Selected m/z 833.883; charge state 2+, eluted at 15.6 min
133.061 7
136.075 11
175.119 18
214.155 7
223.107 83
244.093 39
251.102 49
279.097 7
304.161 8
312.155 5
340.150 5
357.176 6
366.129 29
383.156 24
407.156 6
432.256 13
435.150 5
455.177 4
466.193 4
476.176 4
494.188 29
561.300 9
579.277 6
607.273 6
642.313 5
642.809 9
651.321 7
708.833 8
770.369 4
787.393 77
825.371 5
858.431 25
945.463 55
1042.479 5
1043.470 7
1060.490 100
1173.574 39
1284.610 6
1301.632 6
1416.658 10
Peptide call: SYDQIDSAPEEKER (confidence 0.99)
Elemental formula: C69H107N19O29 | Calculated mass: 1665.7482 Da | Explained intensity: 92% | From protein: Elongation factor Tu (tuf, L7VVM9) | Location: 48-61 | Organism: Thermoclostridium stercorarium | Observed mass: 1665.751 Da | Residues whose order the peaks leave open: S1-Y2, P9-E10
Annotation: y9 at 1060.490; a2 at 223.107; y6 at 787.393; y8 at 945.463; b2 at 251.102; DQ internal at 244.093; y10 at 1173.574; b4 at 494.188; b3 at 366.129; y7 at 858.431; y1 at 175.119; y3 at 432.256; Y immonium at 136.075; y12 at 1416.658; y11-17(2+) at 642.809; y4 at 561.300; y2 at 304.161; y12(2+) at 708.833; YD internal at 279.097; y9-17 at 1043.470; y11(2+) at 651.321; b5 at 607.273; DQI internal at 357.176; a5 at 579.277; y11 at 1301.632; y11-17 at 1284.610; YDQ internal at 407.156; y11-18(2+) at 642.313; prec-17(2+) at 825.371; y9-18 at 1042.479; a4 at 466.193; b4-18 at 476.176; y6-17 at 770.369

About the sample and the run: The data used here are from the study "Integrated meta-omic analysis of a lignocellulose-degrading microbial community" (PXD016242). The sample: organism: SEM1b microbial consortium (Ruminiclostridium thermocellum, Coprothermobacter proteolyticus, Methanothermobacter thermautotrophicus and others); material: cells from culture; medium: spruce cellulose medium; time: 23 h. Digestion protease: trypsin. Setup: Q Exactive, HCD.